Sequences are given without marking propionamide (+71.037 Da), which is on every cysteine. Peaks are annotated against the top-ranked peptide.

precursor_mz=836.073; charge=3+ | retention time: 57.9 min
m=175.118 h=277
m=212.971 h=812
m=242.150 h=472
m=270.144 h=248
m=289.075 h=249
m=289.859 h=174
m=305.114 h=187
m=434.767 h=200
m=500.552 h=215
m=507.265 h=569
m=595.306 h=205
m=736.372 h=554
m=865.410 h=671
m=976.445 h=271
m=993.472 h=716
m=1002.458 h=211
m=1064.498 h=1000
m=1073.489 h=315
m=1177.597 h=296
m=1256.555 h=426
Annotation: 175.12 [y1 +R] | 507.27 [y4 +GFQ] | 736.37 [y6 +TQ] | 865.41 [y7 +E] | 993.47 [y8 +Q] | 1064.50 [y9 +A] | 1177.60 [y10 +L] | 242.15 [b2 +LQ] | 1002.46 [b8] | 1073.49 [b9 +A] | 976.45 [y8-NH3]
Match: LQEDKEQMAQQLAQETQGFQR - 0.99
Elemental formula: C104H168N32O38S | Intensity explained: 66% | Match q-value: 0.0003 | Taxon: Bos taurus | Measured neutral mass: 2505.197 Da

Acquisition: Organism of origin: Bos taurus. Sample conditions: strain: German Holstein; material: kidney cortex and medulla; medium: total mixed ration, 15% crude protein. Proteins were proteolysed with trypsin. The instrument in this experiment was Q Exactive HF.